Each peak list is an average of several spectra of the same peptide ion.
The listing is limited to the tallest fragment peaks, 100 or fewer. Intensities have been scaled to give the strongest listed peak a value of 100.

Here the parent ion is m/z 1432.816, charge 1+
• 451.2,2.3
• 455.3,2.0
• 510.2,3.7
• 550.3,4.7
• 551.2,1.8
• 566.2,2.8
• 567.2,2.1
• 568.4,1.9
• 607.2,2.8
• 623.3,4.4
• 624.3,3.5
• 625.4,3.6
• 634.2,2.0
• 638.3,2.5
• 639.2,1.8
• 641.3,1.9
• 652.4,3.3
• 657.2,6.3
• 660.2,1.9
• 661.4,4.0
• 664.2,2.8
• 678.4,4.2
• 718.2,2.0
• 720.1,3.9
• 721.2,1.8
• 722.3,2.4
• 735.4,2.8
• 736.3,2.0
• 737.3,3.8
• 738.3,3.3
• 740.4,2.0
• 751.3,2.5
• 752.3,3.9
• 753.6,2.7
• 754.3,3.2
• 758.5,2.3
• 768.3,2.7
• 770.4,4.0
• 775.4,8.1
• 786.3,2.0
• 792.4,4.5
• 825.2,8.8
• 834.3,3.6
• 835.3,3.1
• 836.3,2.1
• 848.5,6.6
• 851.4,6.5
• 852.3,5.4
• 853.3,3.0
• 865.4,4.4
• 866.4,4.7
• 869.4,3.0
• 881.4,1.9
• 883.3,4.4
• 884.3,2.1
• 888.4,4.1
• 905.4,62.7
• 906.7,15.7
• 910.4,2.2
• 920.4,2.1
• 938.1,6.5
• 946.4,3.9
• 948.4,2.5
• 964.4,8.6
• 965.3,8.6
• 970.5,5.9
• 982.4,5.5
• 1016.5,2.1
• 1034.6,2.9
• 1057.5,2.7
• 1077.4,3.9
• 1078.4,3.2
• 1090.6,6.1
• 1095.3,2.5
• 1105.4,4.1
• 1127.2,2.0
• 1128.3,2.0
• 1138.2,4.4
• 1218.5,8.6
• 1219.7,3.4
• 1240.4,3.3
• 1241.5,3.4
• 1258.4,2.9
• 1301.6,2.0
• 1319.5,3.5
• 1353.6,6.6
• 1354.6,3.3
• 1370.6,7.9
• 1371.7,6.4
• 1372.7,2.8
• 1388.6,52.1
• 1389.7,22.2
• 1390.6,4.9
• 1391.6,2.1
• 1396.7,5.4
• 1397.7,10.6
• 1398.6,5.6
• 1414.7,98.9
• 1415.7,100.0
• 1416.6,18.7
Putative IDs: {"LTLAELNQVLYR": 0.99}
Monoisotopic mass: 1431.8086 Da
Bonds covered: 2 of 11
Residues the ladder does not order: L1-T2, L3-E5, L6-R12
Peak labels: 775.4 (y6-17), 905.4 (y7), 964.4 (b9-18), 1218.5 (y10), 1219.7 (y10+i), 1414.7 (precursor-18), 1415.7 (precursor-17)

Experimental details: Organism of origin: Rattus norvegicus. The spectra were recorded with CID fragmentation. Low-resolution MS/MS; allow 0.5 m/z on fragment masses.